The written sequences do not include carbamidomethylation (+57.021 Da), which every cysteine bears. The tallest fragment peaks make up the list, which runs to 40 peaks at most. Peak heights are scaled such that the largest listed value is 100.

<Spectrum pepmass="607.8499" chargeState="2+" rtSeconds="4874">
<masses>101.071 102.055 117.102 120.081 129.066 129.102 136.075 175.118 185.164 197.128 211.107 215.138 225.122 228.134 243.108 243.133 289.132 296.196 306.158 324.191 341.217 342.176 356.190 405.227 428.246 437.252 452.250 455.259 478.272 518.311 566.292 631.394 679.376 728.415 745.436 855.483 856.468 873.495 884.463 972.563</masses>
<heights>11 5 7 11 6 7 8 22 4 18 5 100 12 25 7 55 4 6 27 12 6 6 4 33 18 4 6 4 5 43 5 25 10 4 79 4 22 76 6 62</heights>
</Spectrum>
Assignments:
y1 +R: 175.118
y2 +M: 306.158
y3 +V: 405.227
y4 +L: 518.311
y5 +L: 631.394
y6 +N: 745.436
y7 +Q: 873.495
y7²⁺: 437.252
y8 +V: 972.563
b2 +EI: 243.133
y2-NH3: 289.132
y6-NH3: 728.415
y7-NH3: 856.468
y8-NH3²⁺: 478.272
b2-H2O: 225.122
b3-H2O: 324.191
b4-H2O: 452.250
b5-H2O: 566.292
b6-H2O: 679.376
a1: 102.055
a2: 215.138
int VQ: 228.134
int QN: 243.108
int IVQ: 341.217
int VQN: 342.176
int QNL: 356.190
int IVQN: 455.259
immonium Q: 101.071
First choice: EIVQNLLVMR, 0.99
Elemental formula: C53H95N15O15S; Theoretical neutral mass: 1213.6853 Da; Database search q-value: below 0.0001; Observed mass: 1213.685 Da; Stretches of unproven order: E1-I2

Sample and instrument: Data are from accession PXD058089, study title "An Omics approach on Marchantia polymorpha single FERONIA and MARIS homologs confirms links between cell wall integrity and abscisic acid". In terms of species, the sample is from Marchantia polymorpha. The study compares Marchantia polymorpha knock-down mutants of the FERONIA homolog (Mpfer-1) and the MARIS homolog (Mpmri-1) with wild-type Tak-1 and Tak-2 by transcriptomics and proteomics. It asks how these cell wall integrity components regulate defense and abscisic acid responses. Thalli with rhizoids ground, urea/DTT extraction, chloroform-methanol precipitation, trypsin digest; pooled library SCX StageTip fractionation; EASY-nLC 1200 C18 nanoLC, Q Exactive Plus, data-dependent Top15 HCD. Experimental condition: run type: fraction series; material: thallus with rhizoids; pooled conditions: Tak-1, Tak-2, Mpfer-1, Mpmri-1; extract: strong cation exchange fractionation; fraction: SCX fraction 8. Proteins were proteolysed with trypsin. Tandem mass spectra were obtained on Q Exactive Plus by means of HCD fragmentation.